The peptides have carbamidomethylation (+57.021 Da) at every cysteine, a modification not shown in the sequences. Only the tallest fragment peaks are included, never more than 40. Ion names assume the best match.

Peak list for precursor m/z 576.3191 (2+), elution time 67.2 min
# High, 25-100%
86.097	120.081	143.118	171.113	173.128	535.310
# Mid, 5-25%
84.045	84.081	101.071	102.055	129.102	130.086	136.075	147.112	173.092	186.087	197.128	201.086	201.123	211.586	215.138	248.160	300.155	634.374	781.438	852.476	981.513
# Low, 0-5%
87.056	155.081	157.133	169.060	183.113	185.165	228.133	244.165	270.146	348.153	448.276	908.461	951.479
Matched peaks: 84.045 E-H2O immonium; 84.081 K-NH3 immonium; 102.055 E immonium; 120.081 F immonium; 129.102 y(1)-H2O; 130.086 y(1)-NH3; 143.118 a(2); 147.112 y(1); 171.113 b(2); 173.092 int EA-CO; 173.128 int TV-CO; 183.113 int TV-H2O; 201.086 int EA; 201.123 int TV; 248.160 y(2); 300.155 b(3); 348.153 int EAF; 448.276 y(4); 535.310 y(5); 634.374 y(6); 781.438 y(7); 852.476 y(8); 981.513 y(9)
Call: AVEAFVSTVTK 0.99
PTMs: none; Monoisotopic mass: 1150.6234 Da; Share of listed intensity explained: 73%; Bonds covered: 8 of 10; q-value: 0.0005; Precursor neutral mass: 1150.624 Da

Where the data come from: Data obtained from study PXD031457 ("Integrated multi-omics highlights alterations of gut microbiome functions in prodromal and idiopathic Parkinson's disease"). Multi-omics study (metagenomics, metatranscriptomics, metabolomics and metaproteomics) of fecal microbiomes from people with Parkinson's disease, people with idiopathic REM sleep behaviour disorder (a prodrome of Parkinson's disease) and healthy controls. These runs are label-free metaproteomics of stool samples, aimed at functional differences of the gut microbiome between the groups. Experimental condition: organism: human gut metagenome; material: feces; clinical group: idiopathic REM sleep behaviour disorder. The protease used was trypsin. Spectrometer: Q Exactive HF.